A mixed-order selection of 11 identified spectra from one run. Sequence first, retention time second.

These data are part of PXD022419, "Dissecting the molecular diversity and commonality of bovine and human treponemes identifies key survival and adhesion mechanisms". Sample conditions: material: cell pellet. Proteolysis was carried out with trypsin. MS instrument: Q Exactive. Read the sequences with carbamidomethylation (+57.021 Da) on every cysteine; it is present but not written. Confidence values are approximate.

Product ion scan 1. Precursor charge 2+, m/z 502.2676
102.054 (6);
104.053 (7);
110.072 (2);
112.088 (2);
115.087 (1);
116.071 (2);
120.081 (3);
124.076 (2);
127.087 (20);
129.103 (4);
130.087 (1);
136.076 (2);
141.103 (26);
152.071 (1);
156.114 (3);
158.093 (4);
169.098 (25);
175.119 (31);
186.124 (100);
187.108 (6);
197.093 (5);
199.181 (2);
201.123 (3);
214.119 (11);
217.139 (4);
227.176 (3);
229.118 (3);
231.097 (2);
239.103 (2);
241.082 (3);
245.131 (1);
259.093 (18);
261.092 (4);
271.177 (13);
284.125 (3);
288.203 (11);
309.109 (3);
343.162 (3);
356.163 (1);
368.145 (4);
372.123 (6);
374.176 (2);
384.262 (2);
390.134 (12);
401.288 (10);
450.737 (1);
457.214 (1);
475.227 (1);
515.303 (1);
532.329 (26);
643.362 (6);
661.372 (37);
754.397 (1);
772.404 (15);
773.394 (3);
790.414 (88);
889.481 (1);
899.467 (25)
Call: NVEEMILR
Certainty: 99%
Annotated peaks:
  175.119 y1
  288.203 y2
  401.288 y3
  532.329 y4
  661.372 y5
  790.414 y6
  889.481 y7
  214.119 b2
  343.162 b3
  158.093 y1-NH3
  271.177 y2-NH3
  384.262 y3-NH3
  515.303 y4-NH3
  643.362 y5-H2O
  772.404 y6-H2O
  773.394 y6-NH3
  197.093 b2-NH3
  186.124 a2
  199.181 int IL-CO
  201.123 int VE-CO
  217.139 int MI-CO
  227.176 int IL
  229.118 int VE
  231.097 int EE-CO
  241.082 int EE-H2O
  245.131 int MI
  259.093 int EE
  261.092 int EM
  356.163 int EMI-H2O
  372.123 int EEM-H2O
  374.176 int EMI
  390.134 int EEM
  102.054 E immonium
  104.053 M immonium
  112.088 R-NH3 immonium
tR = 47.5 min

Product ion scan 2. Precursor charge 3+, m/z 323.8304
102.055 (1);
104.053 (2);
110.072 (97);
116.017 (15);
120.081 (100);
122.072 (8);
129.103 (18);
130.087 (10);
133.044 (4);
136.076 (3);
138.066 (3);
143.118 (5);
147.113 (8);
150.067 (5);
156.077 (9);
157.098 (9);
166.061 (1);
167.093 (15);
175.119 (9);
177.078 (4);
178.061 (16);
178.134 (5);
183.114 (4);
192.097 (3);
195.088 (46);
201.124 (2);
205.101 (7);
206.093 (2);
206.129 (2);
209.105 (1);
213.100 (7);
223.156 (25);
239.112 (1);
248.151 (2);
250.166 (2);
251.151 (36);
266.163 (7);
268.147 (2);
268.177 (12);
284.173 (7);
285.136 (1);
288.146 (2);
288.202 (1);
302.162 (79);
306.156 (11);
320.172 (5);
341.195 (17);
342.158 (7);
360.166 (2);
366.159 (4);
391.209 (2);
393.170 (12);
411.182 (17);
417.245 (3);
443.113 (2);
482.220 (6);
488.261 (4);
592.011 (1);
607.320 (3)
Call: HLCAFGHK
Certainty: 99%
Annotated peaks:
  147.113 y1
  284.173 y2
  341.195 y3
  488.261 y4
  360.166 y6^2
  251.151 b2
  411.182 b3
  206.093 b3^2
  482.220 b4
  129.103 y1-H2O
  130.087 y1-NH3
  266.163 y2-H2O
  393.170 b3-H2O
  223.156 a2
  167.093 int GH-CO
  195.088 int GH
  342.158 int FGH
  110.072 H immonium
  120.081 F immonium
  133.044 C(cam) immonium
tR = 19.3 min

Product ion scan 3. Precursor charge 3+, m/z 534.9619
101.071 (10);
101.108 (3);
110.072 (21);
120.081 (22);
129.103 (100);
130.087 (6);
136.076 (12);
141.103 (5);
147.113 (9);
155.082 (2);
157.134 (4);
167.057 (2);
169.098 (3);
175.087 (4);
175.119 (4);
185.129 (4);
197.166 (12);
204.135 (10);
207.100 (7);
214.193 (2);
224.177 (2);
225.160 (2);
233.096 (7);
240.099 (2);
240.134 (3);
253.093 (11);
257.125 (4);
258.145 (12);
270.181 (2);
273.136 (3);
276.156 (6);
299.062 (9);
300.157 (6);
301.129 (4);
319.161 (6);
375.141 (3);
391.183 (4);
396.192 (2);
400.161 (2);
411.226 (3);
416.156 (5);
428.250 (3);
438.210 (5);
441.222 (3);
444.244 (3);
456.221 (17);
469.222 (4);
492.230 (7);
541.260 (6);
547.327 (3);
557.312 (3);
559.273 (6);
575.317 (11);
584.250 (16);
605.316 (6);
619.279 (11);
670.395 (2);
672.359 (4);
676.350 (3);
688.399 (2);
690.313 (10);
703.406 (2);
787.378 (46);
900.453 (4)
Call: KIADFKLPAYHDGK
Certainty: 99%
Annotated peaks:
  147.113 y1
  204.135 y2
  319.161 y3
  456.221 y4
  619.279 y5
  690.313 y6
  787.378 y7
  900.453 y8
  428.250 b4
  575.317 b5
  703.406 b6
  129.103 y1-H2O
  130.087 y1-NH3
  438.210 y4-H2O
  224.177 b2-H2O
  225.160 b2-NH3
  411.226 b4-NH3
  557.312 b5-H2O
  101.108 a1
  214.193 a2
  547.327 a5
  141.103 int PA-CO
  157.134 int IA-CO
  169.098 int PA
  185.129 int IA
  253.093 int HD
  273.136 int YH-CO
  300.157 int IAD
  301.129 int YH
  416.156 int YHD
  469.222 int PAYH
  584.250 int PAYHD
  110.072 H immonium
  120.081 F immonium
  136.076 Y immonium
Likely also present: KEAETLQQALTDEK [z=3] - b2 258.145, y2 276.156, y3 391.183, y4 492.230, b5 559.273, y5 605.316, b6 672.359, y6 676.350
tR = 37.6 min

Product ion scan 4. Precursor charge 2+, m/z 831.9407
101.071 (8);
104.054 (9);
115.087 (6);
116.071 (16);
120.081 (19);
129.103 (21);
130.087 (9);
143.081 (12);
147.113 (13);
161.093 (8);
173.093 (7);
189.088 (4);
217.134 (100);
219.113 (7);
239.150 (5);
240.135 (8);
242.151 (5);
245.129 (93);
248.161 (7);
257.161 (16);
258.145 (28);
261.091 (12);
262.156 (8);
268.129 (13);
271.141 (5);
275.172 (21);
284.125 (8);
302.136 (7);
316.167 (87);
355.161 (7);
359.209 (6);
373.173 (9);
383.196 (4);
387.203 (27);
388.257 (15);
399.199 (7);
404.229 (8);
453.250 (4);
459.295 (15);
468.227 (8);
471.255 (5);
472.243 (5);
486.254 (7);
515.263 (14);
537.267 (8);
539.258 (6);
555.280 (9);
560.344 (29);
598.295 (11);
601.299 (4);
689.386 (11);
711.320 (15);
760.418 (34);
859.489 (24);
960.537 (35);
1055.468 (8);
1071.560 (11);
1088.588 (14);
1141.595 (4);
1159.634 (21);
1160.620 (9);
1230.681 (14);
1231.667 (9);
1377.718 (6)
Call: STPFAAQTVAETAIQK
Certainty: 99%
Annotated peaks:
  147.113 y1
  275.172 y2
  388.257 y3
  459.295 y4
  560.344 y5
  689.386 y6
  760.418 y7
  859.489 y8
  960.537 y9
  1088.588 y10
  1159.634 y11
  1230.681 y12
  189.088 b2
  129.103 y1-H2O
  130.087 y1-NH3
  257.161 y2-H2O
  1071.560 y10-NH3
  268.129 b3-H2O
  161.093 a2
  258.145 a3
  271.141 int AAQ
  284.125 int AET-H2O
  302.136 int AET
  316.167 int PFA
  373.173 int AETA
  387.203 int PFAA
  515.263 int PFAAQ
  101.071 Q immonium
  120.081 F immonium
tR = 48.4 min

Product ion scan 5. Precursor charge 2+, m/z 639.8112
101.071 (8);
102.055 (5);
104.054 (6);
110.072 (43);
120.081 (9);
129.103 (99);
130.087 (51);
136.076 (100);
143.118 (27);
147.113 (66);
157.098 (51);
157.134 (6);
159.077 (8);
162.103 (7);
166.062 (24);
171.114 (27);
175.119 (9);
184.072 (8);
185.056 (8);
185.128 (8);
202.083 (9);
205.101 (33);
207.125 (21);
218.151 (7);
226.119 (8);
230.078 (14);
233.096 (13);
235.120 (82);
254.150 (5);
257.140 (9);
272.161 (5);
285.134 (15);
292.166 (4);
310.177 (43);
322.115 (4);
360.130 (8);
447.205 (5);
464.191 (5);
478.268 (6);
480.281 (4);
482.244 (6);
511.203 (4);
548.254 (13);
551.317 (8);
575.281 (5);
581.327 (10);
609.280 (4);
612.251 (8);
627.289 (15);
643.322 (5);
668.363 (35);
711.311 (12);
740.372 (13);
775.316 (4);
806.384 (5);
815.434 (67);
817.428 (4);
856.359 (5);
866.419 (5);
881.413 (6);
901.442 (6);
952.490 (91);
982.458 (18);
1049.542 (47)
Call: NDPHFSTGLYK
Certainty: 99%
Annotated peaks:
  147.113 y1
  310.177 y2
  480.281 y4
  581.327 y5
  668.363 y6
  815.434 y7
  952.490 y8
  1049.542 y9
  230.078 b2
  464.191 b4
  856.359 b8
  129.103 y1-H2O
  130.087 y1-NH3
  292.166 y2-H2O
  202.083 a2
  143.118 int GL-CO
  159.077 int TG
  171.114 int GL
  207.125 int PH-CO
  235.120 int PH
  254.150 int TGL-H2O
  257.140 int HF-CO
  272.161 int TGL
  285.134 int HF
  627.289 int PHFSTG
  110.072 H immonium
  120.081 F immonium
  136.076 Y immonium
tR = 33.9 min

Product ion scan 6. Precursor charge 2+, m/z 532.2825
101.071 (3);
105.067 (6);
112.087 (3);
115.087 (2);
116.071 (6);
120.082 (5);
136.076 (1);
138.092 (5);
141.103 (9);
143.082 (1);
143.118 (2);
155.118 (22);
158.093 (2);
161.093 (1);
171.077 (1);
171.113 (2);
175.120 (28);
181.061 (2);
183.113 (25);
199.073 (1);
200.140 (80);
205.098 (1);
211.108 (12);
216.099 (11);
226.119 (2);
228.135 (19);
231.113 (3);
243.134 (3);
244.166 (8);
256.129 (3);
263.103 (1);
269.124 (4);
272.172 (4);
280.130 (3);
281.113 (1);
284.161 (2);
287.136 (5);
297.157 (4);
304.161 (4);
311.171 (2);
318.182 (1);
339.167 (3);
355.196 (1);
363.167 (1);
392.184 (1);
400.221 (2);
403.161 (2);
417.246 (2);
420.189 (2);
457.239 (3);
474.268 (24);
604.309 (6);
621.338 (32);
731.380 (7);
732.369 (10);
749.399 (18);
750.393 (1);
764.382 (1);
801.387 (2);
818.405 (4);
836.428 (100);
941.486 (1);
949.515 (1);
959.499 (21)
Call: NLSQFGLER
Certainty: 99%
Annotated peaks:
  175.120 y1
  304.161 y2
  417.246 y3
  474.268 y4
  621.338 y5
  311.171 y5^2
  749.399 y6
  836.428 y7
  949.515 y8
  228.135 b2
  158.093 y1-NH3
  287.136 y2-NH3
  400.221 y3-NH3
  457.239 y4-NH3
  604.309 y5-NH3
  731.380 y6-H2O
  732.369 y6-NH3
  211.108 b2-NH3
  297.157 b3-H2O
  200.140 a2
  143.118 int GL-CO
  171.113 int GL
  205.098 int FG
  216.099 int SQ
  243.134 int LE
  318.182 int FGL
  363.167 int SQF
  420.189 int SQFG
  101.071 Q immonium
  112.087 R-NH3 immonium
  120.082 F immonium
tR = 43.9 min

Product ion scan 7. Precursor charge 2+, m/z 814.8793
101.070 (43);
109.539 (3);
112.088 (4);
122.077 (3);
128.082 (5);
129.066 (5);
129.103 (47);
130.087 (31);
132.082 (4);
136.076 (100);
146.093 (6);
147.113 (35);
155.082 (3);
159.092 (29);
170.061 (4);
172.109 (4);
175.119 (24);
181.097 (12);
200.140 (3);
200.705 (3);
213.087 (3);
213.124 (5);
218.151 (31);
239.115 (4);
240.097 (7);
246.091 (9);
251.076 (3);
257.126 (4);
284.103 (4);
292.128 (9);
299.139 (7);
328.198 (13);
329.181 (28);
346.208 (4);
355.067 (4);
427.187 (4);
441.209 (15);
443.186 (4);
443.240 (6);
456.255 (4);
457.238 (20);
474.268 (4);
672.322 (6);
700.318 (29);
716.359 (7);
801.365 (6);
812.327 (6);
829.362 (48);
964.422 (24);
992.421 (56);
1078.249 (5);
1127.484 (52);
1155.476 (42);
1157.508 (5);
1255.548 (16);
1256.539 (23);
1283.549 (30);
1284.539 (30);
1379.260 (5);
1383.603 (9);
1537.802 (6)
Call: WNRNEEYYQQAK
Certainty: 99%
Annotated peaks:
  147.113 y1
  218.151 y2
  346.208 y3
  474.268 y4
  700.318 b5
  829.362 b6
  992.421 b7
  1283.549 b9
  129.103 y1-H2O
  130.087 y1-NH3
  200.140 y2-H2O
  328.198 y3-H2O
  329.181 y3-NH3
  456.255 y4-H2O
  284.103 b2-NH3
  672.322 a5
  801.365 a6
  1255.548 a9
  257.126 int QQ
  292.128 int YQ
  101.070 Q immonium
  112.088 R-NH3 immonium
  136.076 Y immonium
  159.092 W immonium
tR = 27.1 min

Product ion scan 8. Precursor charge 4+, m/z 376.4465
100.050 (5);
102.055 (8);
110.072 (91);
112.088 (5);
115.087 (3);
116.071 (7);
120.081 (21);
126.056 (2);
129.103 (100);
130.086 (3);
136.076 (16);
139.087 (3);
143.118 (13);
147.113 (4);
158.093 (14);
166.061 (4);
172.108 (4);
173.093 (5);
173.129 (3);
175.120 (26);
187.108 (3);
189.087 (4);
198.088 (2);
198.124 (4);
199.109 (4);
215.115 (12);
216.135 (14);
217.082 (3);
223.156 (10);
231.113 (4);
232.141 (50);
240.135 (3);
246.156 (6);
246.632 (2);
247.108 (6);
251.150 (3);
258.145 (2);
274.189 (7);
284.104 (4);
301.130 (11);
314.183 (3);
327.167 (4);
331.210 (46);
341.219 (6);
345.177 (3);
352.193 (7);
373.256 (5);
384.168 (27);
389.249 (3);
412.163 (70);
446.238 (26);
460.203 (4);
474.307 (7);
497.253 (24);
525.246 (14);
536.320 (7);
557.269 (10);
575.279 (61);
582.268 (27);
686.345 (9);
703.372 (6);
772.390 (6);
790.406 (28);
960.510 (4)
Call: EYHIGLSKEDVGR
Certainty: 99%
Annotated peaks:
  175.120 y1
  232.141 y2
  331.210 y3
  446.238 y4
  575.279 y5
  703.372 y6
  352.193 y6^2
  790.406 y7
  960.510 y9
  158.093 y1-NH3
  215.115 y2-NH3
  314.183 y3-NH3
  557.269 y5-H2O
  686.345 y6-NH3
  772.390 y7-H2O
  412.163 b3-H2O
  525.246 b4-H2O
  582.268 b5-H2O
  102.055 a1
  198.124 int SK-H2O
  216.135 int SK
  223.156 int HI-CO
  240.135 int KE-H2O
  251.150 int HI
  258.145 int KE
  301.130 int YH
  327.167 int SKE-H2O
  345.177 int SKE
  460.203 int SKED
  110.072 H immonium
  112.088 R-NH3 immonium
  136.076 Y immonium
tR = 32.5 min

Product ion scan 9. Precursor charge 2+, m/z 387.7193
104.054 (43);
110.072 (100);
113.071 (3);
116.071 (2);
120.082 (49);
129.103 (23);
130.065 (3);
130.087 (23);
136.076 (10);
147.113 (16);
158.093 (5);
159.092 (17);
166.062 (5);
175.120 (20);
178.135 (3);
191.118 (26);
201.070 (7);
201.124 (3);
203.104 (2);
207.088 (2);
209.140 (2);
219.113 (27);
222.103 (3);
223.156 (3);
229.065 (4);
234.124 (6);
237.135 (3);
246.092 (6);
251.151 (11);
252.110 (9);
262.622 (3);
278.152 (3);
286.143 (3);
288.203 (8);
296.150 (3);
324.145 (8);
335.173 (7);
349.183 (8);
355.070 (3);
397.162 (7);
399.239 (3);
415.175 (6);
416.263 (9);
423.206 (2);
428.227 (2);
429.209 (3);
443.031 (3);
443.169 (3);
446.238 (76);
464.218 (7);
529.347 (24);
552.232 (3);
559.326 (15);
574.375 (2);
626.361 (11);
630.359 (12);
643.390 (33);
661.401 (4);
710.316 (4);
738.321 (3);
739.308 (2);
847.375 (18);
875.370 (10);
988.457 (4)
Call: MGGLLQR
Certainty: 85%
Annotated peaks:
  175.120 y1
  416.263 y3
  529.347 y4
  643.390 y6
  246.092 b3
  158.093 y1-NH3
  399.239 y3-NH3
  626.361 y6-NH3
  104.054 M immonium
tR = 35.9 min

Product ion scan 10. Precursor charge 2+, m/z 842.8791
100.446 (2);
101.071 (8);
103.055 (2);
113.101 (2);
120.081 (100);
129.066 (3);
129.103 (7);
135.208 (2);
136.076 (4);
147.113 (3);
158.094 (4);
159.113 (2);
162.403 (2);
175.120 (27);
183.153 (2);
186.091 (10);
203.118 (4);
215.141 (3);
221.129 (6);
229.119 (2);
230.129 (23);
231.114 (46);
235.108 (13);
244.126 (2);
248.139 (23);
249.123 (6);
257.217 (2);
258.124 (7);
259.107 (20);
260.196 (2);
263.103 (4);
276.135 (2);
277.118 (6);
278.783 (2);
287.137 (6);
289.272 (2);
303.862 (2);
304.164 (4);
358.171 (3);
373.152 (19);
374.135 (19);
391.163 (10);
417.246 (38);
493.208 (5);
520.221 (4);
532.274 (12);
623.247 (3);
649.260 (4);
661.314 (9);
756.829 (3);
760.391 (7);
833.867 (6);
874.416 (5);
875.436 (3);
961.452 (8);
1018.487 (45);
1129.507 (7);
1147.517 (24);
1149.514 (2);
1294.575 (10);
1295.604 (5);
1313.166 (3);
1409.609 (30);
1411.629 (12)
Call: QFDFEGSNVEDIER
Certainty: 99%
Annotated peaks:
  175.120 y1
  304.164 y2
  417.246 y3
  532.274 y4
  661.314 y5
  760.391 y6
  874.416 y7
  961.452 y8
  1018.487 y9
  1147.517 y10
  1294.575 y11
  1409.609 y12
  276.135 b2
  391.163 b3
  158.094 y1-NH3
  287.137 y2-NH3
  1129.507 y10-H2O
  258.124 b2-H2O
  259.107 b2-NH3
  373.152 b3-H2O
  374.135 b3-NH3
  520.221 b4-H2O
  649.260 b5-H2O
  101.071 a1
  248.139 a2
  833.867 parent-H2O^2
  229.119 int VE
  235.108 int FD-CO
  249.123 int FE-CO
  263.103 int FD
  277.118 int FE
  358.171 int GSNV
  120.081 F immonium
tR = 53.2 min

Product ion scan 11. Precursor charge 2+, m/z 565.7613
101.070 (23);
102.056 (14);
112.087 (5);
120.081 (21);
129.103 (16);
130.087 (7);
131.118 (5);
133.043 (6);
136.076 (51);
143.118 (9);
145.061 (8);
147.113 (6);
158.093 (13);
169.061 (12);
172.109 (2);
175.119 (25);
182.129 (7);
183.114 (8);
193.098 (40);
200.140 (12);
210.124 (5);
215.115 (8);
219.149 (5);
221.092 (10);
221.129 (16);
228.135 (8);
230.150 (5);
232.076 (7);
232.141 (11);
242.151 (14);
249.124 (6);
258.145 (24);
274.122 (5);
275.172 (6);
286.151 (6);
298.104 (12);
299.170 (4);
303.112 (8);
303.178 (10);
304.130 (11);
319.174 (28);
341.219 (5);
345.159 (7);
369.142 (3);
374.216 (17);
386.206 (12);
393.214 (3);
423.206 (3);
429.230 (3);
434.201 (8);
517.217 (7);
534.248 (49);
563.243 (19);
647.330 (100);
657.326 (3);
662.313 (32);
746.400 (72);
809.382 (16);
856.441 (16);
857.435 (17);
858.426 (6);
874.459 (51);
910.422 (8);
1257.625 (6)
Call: GYTFVEDSGR
Certainty: 99%
Annotated peaks:
  175.119 y1
  232.141 y2
  319.174 y3
  434.201 y4
  563.243 y5
  662.313 y6
  809.382 y7
  910.422 y8
  221.092 b2
  158.093 y1-NH3
  215.115 y2-NH3
  304.130 b3-H2O
  193.098 a2
  102.056 E immonium
  112.087 R-NH3 immonium
  120.081 F immonium
  136.076 Y immonium
Likely also present: SGIQVICAAGR [z=2] - b2 145.061, b3 258.145, y3 303.178, y4 374.216, b4 386.206, y5 534.248, y6 647.330, y7 746.400, y8 874.459
tR = 37.5 min